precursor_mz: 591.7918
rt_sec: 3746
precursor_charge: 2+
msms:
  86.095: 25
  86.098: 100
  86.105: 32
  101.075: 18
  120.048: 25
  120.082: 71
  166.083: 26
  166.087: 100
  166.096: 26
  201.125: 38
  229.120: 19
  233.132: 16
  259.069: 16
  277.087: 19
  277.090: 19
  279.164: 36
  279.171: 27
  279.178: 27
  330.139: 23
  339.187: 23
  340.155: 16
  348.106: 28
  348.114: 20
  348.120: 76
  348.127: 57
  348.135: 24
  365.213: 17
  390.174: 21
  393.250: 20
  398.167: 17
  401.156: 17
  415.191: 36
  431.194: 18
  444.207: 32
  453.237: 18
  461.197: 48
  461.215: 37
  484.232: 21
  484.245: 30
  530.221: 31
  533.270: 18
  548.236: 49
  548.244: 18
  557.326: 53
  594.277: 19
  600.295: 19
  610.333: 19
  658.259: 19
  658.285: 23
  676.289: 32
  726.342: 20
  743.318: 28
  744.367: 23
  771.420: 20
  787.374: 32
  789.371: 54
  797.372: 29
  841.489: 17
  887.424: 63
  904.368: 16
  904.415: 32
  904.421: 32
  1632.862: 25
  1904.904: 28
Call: AEM(ox)LSQLDLF
Posterior probability: 0.99
Also possible: nothing close
Modified residues: oxidation on M3
Precursor error: +4.4 ppm
Share of listed intensity explained: 30%
Bonds covered: 7 of 9
Protein match: Immunoglobulin-binding protein 1 (IGBP1, P78318)
Species: Homo sapiens
Precursor neutral mass: 1181.569 Da
Residues whose order the peaks leave open: A1-M3
Ion assignments: 86.10: immonium L/I; 120.08: immonium F; 166.09: y1; 279.17: y2; 348.12: b3; 444.21: int(SQLD); 461.22: b4; 530.22: b5-H2O; 548.24: b5; 658.29: b6-H2O; 676.29: b6; 789.37: b7; 904.42: b8

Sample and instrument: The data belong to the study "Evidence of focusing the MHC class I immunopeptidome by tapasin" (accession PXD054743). Sample species: Homo sapiens. Recorded for this sample: strain: LCL 721.220; material: B-lymphoblast cell line; genotype: HLA-B*44:05 with tapasin; extract: MHC class I immunoaffinity purified peptides, acid eluted; fraction: 1. Prep note: protease digestion skipped. The peptides were measured on TripleTOF 5600.